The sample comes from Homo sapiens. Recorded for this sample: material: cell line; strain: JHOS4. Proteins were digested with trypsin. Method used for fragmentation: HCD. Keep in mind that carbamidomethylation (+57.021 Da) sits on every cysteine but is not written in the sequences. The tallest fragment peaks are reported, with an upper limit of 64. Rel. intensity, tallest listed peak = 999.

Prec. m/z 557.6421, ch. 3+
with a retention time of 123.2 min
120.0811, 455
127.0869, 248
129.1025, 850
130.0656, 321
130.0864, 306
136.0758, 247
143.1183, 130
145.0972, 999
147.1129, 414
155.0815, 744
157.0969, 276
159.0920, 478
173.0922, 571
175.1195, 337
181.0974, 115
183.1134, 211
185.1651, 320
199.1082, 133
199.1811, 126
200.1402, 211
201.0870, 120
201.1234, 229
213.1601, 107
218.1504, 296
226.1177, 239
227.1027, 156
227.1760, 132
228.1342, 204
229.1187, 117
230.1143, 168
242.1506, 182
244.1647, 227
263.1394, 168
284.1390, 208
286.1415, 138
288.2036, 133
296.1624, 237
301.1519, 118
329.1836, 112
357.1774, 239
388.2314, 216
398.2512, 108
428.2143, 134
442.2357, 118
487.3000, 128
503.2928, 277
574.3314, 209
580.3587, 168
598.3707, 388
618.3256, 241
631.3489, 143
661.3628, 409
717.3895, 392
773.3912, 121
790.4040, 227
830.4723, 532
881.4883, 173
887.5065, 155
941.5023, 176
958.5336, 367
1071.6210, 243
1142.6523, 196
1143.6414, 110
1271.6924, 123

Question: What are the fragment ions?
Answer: [(147.1129, "y1"), (218.1504, "y2"), (503.2928, "y4"), (618.3256, "y5"), (717.3895, "y6"), (830.4723, "y7"), (958.5336, "y8"), (1071.6210, "y9"), (1142.6523, "y10"), (1271.6924, "y11"), (173.0922, "b2"), (301.1519, "b4"), (129.1025, "y1-18"), (130.0864, "y1-17"), (200.1402, "y2-18"), (201.1234, "y2-17"), (329.1836, "y3-18"), (941.5023, "y8-17"), (155.0815, "b2-18"), (226.1177, "b3-18"), (145.0972, "a2"), (157.0969, "internal-GV"), (185.1651, "internal-LV-28"), (201.0870, "internal-EA"), (213.1601, "internal-LV"), (228.1342, "internal-AGV"), (229.1187, "internal-VE"), (230.1143, "internal-TAG"), (242.1506, "internal-LQ"), (286.1415, "internal-GVE"), (357.1774, "internal-AGVE")]

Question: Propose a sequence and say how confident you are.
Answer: ATAGVEALQLVDREAK (confidence 0.99)